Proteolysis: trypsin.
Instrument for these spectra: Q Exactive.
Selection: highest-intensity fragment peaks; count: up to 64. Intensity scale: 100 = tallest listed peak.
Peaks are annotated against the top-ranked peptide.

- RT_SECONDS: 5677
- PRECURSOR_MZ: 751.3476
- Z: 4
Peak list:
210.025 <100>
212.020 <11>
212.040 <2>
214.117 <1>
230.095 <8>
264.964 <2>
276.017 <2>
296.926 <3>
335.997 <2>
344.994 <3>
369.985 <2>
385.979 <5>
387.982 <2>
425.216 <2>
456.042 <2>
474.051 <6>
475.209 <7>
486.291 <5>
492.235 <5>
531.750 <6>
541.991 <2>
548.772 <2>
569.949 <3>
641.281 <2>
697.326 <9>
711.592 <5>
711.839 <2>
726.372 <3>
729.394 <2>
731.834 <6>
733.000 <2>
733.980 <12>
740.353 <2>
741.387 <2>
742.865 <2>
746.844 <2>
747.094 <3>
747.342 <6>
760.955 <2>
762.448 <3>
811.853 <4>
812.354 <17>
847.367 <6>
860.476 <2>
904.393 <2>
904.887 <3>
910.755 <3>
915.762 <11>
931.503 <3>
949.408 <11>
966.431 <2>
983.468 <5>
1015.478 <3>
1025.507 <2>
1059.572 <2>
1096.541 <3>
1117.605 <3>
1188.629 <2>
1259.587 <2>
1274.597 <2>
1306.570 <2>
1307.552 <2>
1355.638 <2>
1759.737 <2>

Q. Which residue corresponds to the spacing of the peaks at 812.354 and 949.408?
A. Measured gap 137.054 versus residue mass 137.059: a match to histidine (H).

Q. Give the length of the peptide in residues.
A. Length: 26 residues.

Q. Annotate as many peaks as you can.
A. 230.095 a2, 425.216 y3, 475.209 y8++, 492.235 b8++, 531.750 y9++, 548.772 b9++, 697.326 y6, 731.834 y13++, 746.844 prec-H2O++++, 747.094 prec-NH3++++, 747.342 prec-NH3++++ iso1, 811.853 y14++, 812.354 y7, 847.367 y15++, 904.393 y16++, 904.887 y16++ iso1, 915.762 y24+++, 949.408 y8, 966.431 b8-NH3, 983.468 b8, 1096.541 b9, 1259.587 y22-NH3++, 1306.570 y11

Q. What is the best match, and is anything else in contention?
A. C(cam)PPITREEIVNAC(cam)GVEDIHDGTNYSR
Probability: 99%

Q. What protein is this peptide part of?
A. Dynamin-like protein ARC5 (ARC5, Q84N64), residues 461 to 486 (not unique: other genes encoding it, 3).